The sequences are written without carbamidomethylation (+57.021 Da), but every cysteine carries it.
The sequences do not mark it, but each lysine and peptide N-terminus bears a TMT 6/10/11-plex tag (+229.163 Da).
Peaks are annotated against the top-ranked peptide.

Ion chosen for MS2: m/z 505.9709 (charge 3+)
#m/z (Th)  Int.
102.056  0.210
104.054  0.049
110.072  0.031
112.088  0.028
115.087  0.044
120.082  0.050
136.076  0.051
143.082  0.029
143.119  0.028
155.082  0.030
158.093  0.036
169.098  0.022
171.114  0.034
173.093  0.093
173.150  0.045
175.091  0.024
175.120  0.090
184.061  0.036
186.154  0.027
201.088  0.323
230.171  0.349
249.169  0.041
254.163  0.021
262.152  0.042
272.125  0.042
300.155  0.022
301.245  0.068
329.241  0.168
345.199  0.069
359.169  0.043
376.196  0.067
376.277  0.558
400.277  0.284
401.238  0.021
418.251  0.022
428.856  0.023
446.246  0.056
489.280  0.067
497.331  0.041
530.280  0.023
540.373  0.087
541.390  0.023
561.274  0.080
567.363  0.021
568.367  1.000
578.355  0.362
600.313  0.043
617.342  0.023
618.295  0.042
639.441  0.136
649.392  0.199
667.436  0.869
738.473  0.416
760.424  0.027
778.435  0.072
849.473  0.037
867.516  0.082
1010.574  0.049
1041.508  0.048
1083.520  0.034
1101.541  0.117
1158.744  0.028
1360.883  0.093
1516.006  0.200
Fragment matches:
376.277  y_1
254.163  y_2^2
578.355  y_3
649.392  y_4
778.435  y_5
849.473  y_6
329.241  b_1
400.277  b_2
497.331  b_3
568.367  b_4
667.436  b_5
738.473  b_6
867.516  b_7
760.424  y_5-H2O
301.245  a_1
540.373  a_4
639.441  a_5
115.087  int. AA-CO
143.082  int. AA
143.119  int. AV-CO
169.098  int. AP
171.114  int. AV
173.093  int. AE-CO
201.088  int. AE
272.125  int. AEA
300.155  int. VAE
102.056  Imm-E
104.054  Imm-M
230.171  intact tag
Proposed sequence: VAPAVAEAAMK (confident)
Modifications: only the fixed ones
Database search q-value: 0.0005
Protein's organism: Cupriavidus necator
Observed mass: 1514.891 Da
Residues the ladder does not order: none

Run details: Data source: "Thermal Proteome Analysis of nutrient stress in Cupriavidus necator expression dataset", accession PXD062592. The biological material was derived from Cupriavidus necator H16. Protein cleavage by trypsin. Tandem mass spectra were obtained on Q Exactive. Peaks come from MaxQuant's processed lists, in which most multiply charged fragments are given as 1+.